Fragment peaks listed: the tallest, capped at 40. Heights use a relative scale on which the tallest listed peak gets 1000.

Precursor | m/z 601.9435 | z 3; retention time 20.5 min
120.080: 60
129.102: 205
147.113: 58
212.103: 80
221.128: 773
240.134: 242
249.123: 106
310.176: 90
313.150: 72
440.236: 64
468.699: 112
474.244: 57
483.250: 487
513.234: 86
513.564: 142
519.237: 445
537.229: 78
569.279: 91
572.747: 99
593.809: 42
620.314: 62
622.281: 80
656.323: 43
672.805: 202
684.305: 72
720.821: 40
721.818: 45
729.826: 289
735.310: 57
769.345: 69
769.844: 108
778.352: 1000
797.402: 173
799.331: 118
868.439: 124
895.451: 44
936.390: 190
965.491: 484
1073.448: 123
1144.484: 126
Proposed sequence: TFPNTVAHHDDEHGAR - almost certain, 99%
Monoisotopic mass: 1802.8085 Da
Precursor mass error: +0.1 ppm
Explained intensity: 65%
Cleavages seen: 11 of 15
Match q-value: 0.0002
Order not fixed by the main ion series: T1-F2, H13-R16
Ion assignments: y4 440.236, y5 +E 569.279, y6 +D 684.305, y7 +D 799.331, y8 +H 936.390, y8^2 468.699, y9 +H 1073.448, y9^2 537.229, y10 +A 1144.484, y10^2 572.747, y11^2 +V 622.281, y12^2 +T 672.805, y13^2 +N 729.826, y14^2 +P 778.352, y14^3 519.237, b2 +TF 249.123, y13-H2O^2 720.821, y14-H2O^2 769.345, y14-NH3^2 769.844, a2 221.128, int. PN 212.103, int. PNT 313.150, int. PNTVAH 620.314, immonium F 120.080

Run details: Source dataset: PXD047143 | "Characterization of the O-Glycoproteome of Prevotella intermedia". The material is from Prevotella intermedia ATCC 25611 = DSM 20706. Sample conditions: strain: ATCC 25611. Proteins were digested with trypsin. Instrument | Orbitrap Fusion Lumos.